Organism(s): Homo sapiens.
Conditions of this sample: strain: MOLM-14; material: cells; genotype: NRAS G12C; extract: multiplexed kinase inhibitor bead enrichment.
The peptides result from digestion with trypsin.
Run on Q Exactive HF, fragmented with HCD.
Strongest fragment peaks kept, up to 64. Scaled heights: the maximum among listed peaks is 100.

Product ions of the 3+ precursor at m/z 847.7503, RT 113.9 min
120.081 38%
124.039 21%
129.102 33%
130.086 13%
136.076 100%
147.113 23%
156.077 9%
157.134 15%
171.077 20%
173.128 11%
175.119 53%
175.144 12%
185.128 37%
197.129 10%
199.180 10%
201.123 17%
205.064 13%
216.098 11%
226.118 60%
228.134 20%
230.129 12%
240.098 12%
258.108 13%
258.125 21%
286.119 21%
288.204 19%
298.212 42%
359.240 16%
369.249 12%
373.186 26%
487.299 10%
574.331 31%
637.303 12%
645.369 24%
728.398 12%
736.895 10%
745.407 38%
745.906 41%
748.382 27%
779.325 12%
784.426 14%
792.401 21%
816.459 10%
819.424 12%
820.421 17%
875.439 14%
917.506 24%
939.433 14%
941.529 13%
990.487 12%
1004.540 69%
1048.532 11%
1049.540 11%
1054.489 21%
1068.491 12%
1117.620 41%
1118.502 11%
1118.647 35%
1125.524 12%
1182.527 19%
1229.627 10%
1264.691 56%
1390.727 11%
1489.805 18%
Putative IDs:
1. LAILAEQYEQSINEM(+15.99)M(+15.99)ASQALR, 0.99
Chemical formula: C107H177N29O38S2; Bond coverage: 12 of 21; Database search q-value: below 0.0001; Protein: Serine/threonine-protein kinase TAO3 (TAOK3, Q9H2K8); Location: 765-786; Observed mass: 2540.229 Da
Peak identities:
120.081 38% n/a
124.039 21% n/a
129.102 33% n/a
130.086 13% n/a
136.076 100% immonium Y
147.113 23% n/a
156.077 9% n/a
157.134 15% a2
171.077 20% n/a
173.128 11% n/a
175.119 53% y1
175.144 12% n/a
185.128 37% b2
197.129 10% n/a
199.180 10% n/a
201.123 17% n/a
205.064 13% n/a
216.098 11% n/a
226.118 60% n/a
228.134 20% n/a
230.129 12% n/a
240.098 12% n/a
258.108 13% n/a
258.125 21% n/a
286.119 21% n/a
288.204 19% y2
298.212 42% b3
359.240 16% y3
369.249 12% internal AILA
373.186 26% n/a
487.299 10% y4
574.331 31% y5
637.303 12% n/a
645.369 24% y6
728.398 12% n/a
736.895 10% n/a
745.407 38% n/a
745.906 41% n/a
748.382 27% n/a
779.325 12% n/a
784.426 14% n/a
792.401 21% y7
816.459 10% n/a
819.424 12% n/a
820.421 17% n/a
875.439 14% y8-CH4SO
917.506 24% n/a
939.433 14% y8
941.529 13% n/a
990.487 12% n/a
1004.540 69% n/a
1048.532 11% n/a
1049.540 11% n/a
1054.489 21% n/a
1068.491 12% y9
1117.620 41% n/a
1118.502 11% n/a
1118.647 35% n/a
1125.524 12% n/a
1182.527 19% y10
1229.627 10% n/a
1264.691 56% n/a
1390.727 11% n/a
1489.805 18% n/a